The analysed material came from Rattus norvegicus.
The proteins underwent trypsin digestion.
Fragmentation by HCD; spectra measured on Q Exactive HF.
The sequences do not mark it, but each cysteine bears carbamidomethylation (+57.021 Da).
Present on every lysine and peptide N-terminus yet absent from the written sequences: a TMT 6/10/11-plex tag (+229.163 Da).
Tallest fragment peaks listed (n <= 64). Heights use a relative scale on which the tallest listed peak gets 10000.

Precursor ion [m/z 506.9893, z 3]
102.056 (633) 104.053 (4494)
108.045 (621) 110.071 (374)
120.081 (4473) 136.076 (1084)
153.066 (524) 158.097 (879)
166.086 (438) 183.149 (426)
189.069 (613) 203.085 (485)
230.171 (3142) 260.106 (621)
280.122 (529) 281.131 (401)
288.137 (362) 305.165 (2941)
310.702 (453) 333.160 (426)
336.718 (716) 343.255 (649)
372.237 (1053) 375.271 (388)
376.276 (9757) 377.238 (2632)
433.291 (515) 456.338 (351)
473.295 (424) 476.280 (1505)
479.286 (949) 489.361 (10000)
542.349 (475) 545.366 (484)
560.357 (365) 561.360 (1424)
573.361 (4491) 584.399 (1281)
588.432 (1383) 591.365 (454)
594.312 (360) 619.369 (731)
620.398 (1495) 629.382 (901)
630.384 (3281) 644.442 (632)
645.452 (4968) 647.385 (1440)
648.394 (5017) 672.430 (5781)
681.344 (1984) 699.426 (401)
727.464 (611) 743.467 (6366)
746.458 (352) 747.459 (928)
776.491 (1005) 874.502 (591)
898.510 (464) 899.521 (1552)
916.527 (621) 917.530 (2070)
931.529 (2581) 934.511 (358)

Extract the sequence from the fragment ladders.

Given a precursor m/z of 506.9893 and a charge of 3+, the neutral mass equals 1517.946 Da.

y series, read from the C-terminus, beginning at water plus a proton (19.018):
y1 376.276: +357.258 = K(+229.16)
y2 489.361: +113.085 = L/I
y3 588.432: +99.071 = V
y4 645.452: +57.020 = G
y5 776.491: +131.039 = M
Intact peptide (MH+) less the final y ion: 742.46 = a gap, left open

Here is the b series, read from the N-terminus and starting from a proton (1.007):
b1 377.238: +376.231 = F with the terminal +229.16
b3 573.361: +196.123 = a gap that could be P + V
b4 672.430: +99.069 = V
b5 743.467: +71.037 = A
b6 874.502: +131.035 = M
b7 931.529: +57.027 = G
The last b ion falls 569.41 short of MH+ minus water, which corresponds to a gap, left open

Putting the steps together: F<196.123>VAMGVLK. This is not a full sequence. I and L are not distinguished.

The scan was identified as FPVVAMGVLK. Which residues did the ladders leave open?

196.123 Da is PV, whose residues add up to 196.121.
Whole peptide: calculated 1517.941 Da, measured 1517.946.

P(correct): 0.99
Peak annotations:
ion	m/z
imm. M	104.053
imm. F	120.081
internal MG	189.069
internal AM	203.085
intact tag	230.171
internal AMG	260.106
internal MGV	288.137
y1	376.276
b1	377.238
y2	489.361
a3	545.366
b3	573.361
y3	588.432
y4	645.452
b4	672.430
b5	743.467
y5	776.491
b6	874.502
b7	931.529